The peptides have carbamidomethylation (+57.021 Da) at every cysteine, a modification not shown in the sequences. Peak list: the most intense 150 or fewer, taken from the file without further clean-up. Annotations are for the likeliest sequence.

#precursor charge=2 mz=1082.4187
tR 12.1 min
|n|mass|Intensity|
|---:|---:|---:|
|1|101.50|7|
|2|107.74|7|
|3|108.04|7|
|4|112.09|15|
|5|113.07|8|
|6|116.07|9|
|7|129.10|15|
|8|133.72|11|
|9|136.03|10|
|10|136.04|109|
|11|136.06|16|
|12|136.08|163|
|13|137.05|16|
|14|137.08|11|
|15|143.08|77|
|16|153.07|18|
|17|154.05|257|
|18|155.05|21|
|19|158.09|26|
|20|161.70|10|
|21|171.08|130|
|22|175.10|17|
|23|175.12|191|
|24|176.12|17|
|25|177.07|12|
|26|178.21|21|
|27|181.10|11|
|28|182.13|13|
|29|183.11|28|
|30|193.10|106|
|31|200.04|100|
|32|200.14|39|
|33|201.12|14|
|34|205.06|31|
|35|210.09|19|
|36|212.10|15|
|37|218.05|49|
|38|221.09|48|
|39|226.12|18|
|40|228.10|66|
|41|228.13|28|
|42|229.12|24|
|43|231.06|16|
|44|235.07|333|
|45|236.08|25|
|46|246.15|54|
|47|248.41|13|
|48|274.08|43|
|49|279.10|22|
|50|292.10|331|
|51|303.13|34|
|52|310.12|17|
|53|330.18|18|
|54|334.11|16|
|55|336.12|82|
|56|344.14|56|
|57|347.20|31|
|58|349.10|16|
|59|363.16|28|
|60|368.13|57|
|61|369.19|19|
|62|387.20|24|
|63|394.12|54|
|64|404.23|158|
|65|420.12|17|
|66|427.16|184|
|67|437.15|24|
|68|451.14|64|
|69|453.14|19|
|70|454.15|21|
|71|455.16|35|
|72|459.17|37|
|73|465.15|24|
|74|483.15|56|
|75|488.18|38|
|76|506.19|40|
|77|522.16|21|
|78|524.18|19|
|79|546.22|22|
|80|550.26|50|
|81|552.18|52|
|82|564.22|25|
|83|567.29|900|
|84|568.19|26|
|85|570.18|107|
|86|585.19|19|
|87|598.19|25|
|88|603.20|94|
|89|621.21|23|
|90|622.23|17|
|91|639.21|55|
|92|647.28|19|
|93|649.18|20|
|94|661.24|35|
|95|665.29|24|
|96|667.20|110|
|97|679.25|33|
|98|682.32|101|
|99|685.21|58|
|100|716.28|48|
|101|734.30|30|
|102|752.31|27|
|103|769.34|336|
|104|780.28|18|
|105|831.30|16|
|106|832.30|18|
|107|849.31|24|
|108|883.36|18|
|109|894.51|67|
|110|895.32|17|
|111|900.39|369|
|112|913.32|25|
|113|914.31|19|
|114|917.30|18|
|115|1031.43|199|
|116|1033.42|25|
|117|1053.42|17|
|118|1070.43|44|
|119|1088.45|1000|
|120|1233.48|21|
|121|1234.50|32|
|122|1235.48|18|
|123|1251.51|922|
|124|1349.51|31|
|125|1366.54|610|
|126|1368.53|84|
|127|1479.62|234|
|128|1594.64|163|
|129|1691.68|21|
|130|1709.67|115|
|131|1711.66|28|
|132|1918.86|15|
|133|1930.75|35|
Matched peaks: 175.12 -> y1 +R, 246.15 -> y2 +A, 347.20 -> y3 +T, 404.23 -> y4 +G, 567.29 -> y5 +Y, 682.32 -> y6 +D, 769.34 -> y7 +S, 900.39 -> y8 +M, 1031.43 -> y9 +M, 1088.45 -> y10 +G, 1251.51 -> y11 +Y, 1366.54 -> y12 +D, 1479.62 -> y13 +L, 1594.64 -> y14 +D, 1709.67 -> y15 +D, 235.07 -> b2 +SM[Oxidation], 292.10 -> b3 +G, 455.16 -> b4 +Y, 570.18 -> b5 +D, 685.21 -> b6 +D, 913.32 -> b8 +LD, 158.09 -> y1-NH3, 330.18 -> y3-NH3, 387.20 -> y4-NH3, 550.26 -> y5-NH3, 665.29 -> y6-NH3, 752.31 -> y7-NH3, 883.36 -> y8-NH3, 1070.43 -> y10-H2O, 1349.51 -> y12-NH3, 1691.68 -> y15-H2O, 171.08 -> b2-CH4SO, 228.10 -> b3-CH4SO, 274.08 -> b3-H2O, 437.15 -> b4-H2O, 506.19 -> b5-CH4SO, 552.18 -> b5-H2O, 621.21 -> b6-CH4SO, 667.20 -> b6-H2O, 734.30 -> b7-CH4SO, 780.28 -> b7-H2O, 427.16 -> a4, 177.07 -> internal M[Oxidation]G-CO, 193.10 -> internal GY-CO, 205.06 -> internal M[Oxidation]G, 221.09 -> internal GY, 231.06 -> internal DD, 279.10 -> internal YD, 336.12 -> internal GYD, 344.14 -> internal DDL, 368.13 -> internal M[Oxidation]GY, 394.12 -> internal YDD, 451.14 -> internal GYDD, 459.17 -> internal DDLD, 483.15 -> internal M[Oxidation]GYD, 112.09 -> R-NH3 immonium, 136.08 -> Y immonium, 137.08 -> Y immonium iso1, 176.12 -> y1 iso1, 236.08 -> b2 iso1
Proposed sequence: SM[Oxidation]GYDDLDYGMMSDYGTAR - near certain, 99%
Elemental formula: C89H130N22O35S3 | Observed mass: 2162.823 Da | Order not fixed by the main ion series: S1-M2

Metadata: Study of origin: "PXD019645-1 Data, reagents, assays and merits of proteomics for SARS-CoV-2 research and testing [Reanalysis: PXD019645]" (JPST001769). The protease used was trypsin. Instrument used: Orbitrap Fusion Lumos.